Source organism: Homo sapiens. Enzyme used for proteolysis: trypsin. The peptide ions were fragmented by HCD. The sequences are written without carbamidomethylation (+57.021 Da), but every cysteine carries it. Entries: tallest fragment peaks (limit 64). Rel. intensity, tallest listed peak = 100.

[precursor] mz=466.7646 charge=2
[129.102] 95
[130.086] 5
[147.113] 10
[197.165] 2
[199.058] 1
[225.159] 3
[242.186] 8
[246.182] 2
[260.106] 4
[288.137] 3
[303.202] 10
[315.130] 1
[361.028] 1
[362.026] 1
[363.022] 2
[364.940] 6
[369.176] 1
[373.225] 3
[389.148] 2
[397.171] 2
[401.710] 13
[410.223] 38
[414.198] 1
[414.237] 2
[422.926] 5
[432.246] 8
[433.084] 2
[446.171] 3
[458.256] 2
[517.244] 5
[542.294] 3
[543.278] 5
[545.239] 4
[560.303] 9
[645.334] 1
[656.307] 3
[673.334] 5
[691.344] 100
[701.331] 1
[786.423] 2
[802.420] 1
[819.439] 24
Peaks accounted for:
y1: 147.113
y2: 246.182
y3: 303.202
y4: 432.246
y5: 560.303
y6: 691.344
y7: 819.439
y7 2+: 410.223
b2: 242.186
b3: 373.225
b7: 786.423
y1-H2O: 129.102
y1-NH3: 130.086
y4-H2O: 414.237
y5-H2O: 542.294
y5-NH3: 543.278
y6-H2O: 673.334
y7-NH3: 802.420
y7-NH3 2+: 401.710
b2-NH3: 225.159
precursor-NH3 2+: 458.256
int(MQ): 260.106
int(QEG): 315.130
int(MQE): 389.148
int(QEGV): 414.198
int(MQEG): 446.171
int(KMQE): 517.244
ID: IKMQEGVK
Reliability: 99%
Alternative assignments: none
Theoretical neutral mass: 931.5161 Da | Mass error: -1.5 ppm | Protein: CUB domain-containing protein 1 (CDCP1, Q9H5V8) | Protein's organism: Homo sapiens | Residues the ladder does not order: none